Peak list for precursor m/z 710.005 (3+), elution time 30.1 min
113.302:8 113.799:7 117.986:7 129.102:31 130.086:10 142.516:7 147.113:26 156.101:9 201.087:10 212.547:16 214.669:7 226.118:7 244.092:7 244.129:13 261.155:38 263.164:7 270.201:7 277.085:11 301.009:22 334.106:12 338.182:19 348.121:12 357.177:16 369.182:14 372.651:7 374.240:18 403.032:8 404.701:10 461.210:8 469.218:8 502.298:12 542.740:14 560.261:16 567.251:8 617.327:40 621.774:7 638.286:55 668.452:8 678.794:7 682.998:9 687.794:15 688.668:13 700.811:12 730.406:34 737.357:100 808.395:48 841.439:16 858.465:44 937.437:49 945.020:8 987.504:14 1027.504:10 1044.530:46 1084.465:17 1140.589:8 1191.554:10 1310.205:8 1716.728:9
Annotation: [(147.113, "y1"), (261.155, "y2"), (374.240, "y3"), (502.298, "y4"), (617.327, "y5"), (730.406, "y6"), (858.465, "y7"), (987.504, "y8"), (1044.530, "y9"), (1191.554, "y10"), (338.182, "b2"), (567.251, "b4"), (638.286, "b5"), (737.357, "b6"), (369.182, "b6^2"), (808.395, "b7"), (404.701, "b7^2"), (937.437, "b8"), (469.218, "b8^2"), (1084.465, "b9"), (542.740, "b9^2"), (129.102, "y1-H2O"), (130.086, "y1-NH3"), (244.129, "y2-NH3"), (841.439, "y7-NH3"), (1027.504, "y9-NH3"), (688.668, "p-CH4SO^3"), (201.087, "internal AE"), (244.092, "internal DQ"), (277.085, "internal EM[+15.9949]"), (334.106, "internal EM[+15.9949]G"), (348.121, "internal AEM[+15.9949]"), (357.177, "internal QID")]
First choice: K[+72.0211]HNDAVAEM[+15.9949]GEQIDQLNK
Estimated probability: 90%
Mods: lactylation on K1 and oxidation on M9; Elemental formula: C87H142N26O34S; Monoisotopic mass: 2126.9902 Da; Share of listed intensity explained: 77%; Backbone bonds with an ion: 15 of 17; Order not fixed by the main ion series: K1-H2, N3-D4

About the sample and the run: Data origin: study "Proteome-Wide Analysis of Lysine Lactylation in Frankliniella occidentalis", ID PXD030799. The sample comes from Frankliniella sp. BIOUG14947-G11. Sample details: material: whole insect; extract: anti-lactyllysine immunoaffinity enrichment. Proteins were subjected to digestion with trypsin. Which instrument and fragmentation? Q Exactive HF and HCD.